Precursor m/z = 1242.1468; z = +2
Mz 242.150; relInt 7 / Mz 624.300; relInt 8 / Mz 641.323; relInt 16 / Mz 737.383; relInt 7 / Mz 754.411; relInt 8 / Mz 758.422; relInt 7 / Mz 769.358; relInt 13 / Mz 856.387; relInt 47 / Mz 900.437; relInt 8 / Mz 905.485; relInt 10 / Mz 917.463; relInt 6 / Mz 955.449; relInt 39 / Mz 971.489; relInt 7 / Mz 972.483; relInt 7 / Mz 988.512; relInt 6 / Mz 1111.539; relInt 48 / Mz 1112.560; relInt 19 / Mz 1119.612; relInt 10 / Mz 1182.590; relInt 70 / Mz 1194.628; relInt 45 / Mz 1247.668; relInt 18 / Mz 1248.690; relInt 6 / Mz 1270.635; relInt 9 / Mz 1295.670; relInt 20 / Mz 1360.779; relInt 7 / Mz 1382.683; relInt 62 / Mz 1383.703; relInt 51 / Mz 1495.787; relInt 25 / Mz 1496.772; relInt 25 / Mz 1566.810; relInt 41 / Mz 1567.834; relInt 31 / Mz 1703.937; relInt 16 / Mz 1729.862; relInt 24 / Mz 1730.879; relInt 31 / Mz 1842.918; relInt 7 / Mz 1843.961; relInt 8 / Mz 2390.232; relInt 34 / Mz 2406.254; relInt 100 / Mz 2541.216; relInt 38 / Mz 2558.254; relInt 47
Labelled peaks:
| m/z | ion |
|---|---|
| 769.358 | y6+ |
| 856.387 | y7+ +S |
| 955.449 | y8+ +V |
| 1111.539 | y10+ +GV |
| 1182.590 | y11+ +A |
| 1295.670 | y12+ +L |
| 1382.683 | y13+ +S |
| 1495.787 | y14+ +L |
| 1566.810 | y15+ +A |
| 1729.862 | y16+ +Y |
| 641.323 | b6+ |
| 754.411 | b7+ +L |
| 917.463 | b8+ +Y |
| 988.512 | b9+ +A |
| 624.300 | b6-NH3+ |
| 737.383 | b7-NH3+ |
| 900.437 | b8-NH3+ |
| 971.489 | b9-NH3+ |
| 242.150 | int. LQ |
| 1730.879 | y16+ M+1 |
Best match: LGLQNDLYALSLAGVVSSC(cam)DFLK
ID confidence: 99%
Calculated mass: 2482.2778 Da | Explained intensity: 50% | Backbone bonds with an ion: 11 of 22 | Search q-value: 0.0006 | From protein: Aminopeptidase (NEMVEDRAFT_v1g240852, A7RUV9) | Location: 567-589

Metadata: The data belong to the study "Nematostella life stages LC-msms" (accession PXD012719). The origin of the sample is Nematostella vectensis. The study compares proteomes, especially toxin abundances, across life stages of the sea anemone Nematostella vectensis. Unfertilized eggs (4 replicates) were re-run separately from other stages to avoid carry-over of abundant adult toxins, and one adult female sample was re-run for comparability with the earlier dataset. Digestion of the proteins employed trypsin. MS/MS acquired on Q Exactive. Note that fragments of known charge are reported as if singly charged.